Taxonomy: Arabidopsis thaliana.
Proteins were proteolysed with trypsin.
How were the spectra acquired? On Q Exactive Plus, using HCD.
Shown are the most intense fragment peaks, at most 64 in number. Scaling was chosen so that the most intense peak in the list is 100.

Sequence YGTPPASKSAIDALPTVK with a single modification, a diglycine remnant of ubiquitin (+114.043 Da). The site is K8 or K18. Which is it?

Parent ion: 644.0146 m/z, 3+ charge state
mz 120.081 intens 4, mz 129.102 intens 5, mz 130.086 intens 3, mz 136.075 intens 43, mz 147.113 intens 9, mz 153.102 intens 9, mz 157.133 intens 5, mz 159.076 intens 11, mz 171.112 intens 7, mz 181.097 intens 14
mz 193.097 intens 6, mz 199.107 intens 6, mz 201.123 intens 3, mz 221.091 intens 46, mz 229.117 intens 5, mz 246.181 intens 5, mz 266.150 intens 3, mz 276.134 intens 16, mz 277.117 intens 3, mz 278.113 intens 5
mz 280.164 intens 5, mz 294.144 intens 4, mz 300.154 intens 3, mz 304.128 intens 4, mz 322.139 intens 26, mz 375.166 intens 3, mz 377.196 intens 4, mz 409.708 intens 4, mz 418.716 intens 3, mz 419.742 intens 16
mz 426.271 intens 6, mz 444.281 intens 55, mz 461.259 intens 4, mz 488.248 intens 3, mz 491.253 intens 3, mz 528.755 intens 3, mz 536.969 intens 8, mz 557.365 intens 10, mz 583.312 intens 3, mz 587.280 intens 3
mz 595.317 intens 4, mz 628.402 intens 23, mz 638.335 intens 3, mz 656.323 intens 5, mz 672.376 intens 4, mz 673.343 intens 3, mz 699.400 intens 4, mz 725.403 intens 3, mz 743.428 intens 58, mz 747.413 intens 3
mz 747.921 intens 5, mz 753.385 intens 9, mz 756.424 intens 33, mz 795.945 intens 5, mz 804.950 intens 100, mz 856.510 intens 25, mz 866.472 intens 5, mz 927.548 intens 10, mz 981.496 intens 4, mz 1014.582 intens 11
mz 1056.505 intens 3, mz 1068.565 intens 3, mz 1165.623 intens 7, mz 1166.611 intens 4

Judged by y4 at 444.281, y7 at 743.428 and y8 at 856.510, the fit is to K8 and not to K18. Assigned site K8: YGTPPASK[GG]SAIDALPTVK.

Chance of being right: 0.99
Peak labels:
129.102 y1-H2O
130.086 y1-NH3
136.075 imm(Y)
147.113 y1
159.076 int GT
171.112 int TP-CO
181.097 int TP-H2O
193.097 a2
199.107 int TP
201.123 int TV
221.091 b2
229.117 int ID
246.181 y2
266.150 int PPA
294.144 a3
300.154 int AID
304.128 b3-H2O
322.139 b3
426.271 y4-H2O
444.281 y4
488.248 int ASK[GG]S
528.755 b10-H2O 2+
536.969 y15 3+
557.365 y5
587.280 b6
595.317 int PPASK[GG]
628.402 y6
638.335 p-NH3 3+
672.376 y12 2+
743.428 y7
747.413 y14-H2O 2+
747.921 y14-H2O 2+ iso1
756.424 y14 2+
795.945 y15-H2O 2+
804.950 y15 2+
856.510 y8
927.548 y9
1014.582 y10
1056.505 b10-H2O